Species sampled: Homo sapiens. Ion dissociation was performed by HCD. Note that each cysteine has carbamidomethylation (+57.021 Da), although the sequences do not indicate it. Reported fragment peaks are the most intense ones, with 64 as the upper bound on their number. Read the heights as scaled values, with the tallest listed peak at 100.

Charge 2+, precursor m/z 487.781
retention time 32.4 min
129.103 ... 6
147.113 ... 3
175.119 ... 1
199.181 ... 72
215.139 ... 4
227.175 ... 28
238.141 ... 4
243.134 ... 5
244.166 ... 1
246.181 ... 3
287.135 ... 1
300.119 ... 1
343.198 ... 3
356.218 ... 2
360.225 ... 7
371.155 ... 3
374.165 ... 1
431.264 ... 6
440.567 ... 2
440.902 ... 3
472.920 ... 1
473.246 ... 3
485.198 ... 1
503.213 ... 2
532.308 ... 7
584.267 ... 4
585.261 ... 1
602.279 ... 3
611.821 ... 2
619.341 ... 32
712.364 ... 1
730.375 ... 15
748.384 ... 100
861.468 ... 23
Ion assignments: y1 147.113; y2 246.181; y3 360.225; y4 431.264; y5 532.308; y6 619.341; y7 748.384; y8 861.468; b2 227.175; b3 356.218; y1-H2O 129.103; y3-NH3 343.198; y7-H2O 730.375; a2 199.181; int. LE-CO 215.139; int. LE 243.134; int. TAN 287.135; int. STAN 374.165
Proposed peptide: LLESTANVK
Certainty: firm, 99%
Molecular formula: C42H75N11O15
Calculated mass: 973.5444 Da
Share of listed intensity explained: 90%
Bonds covered: 8 of 8
Precursor neutral mass: 973.547 Da
Order not fixed by the main ion series: none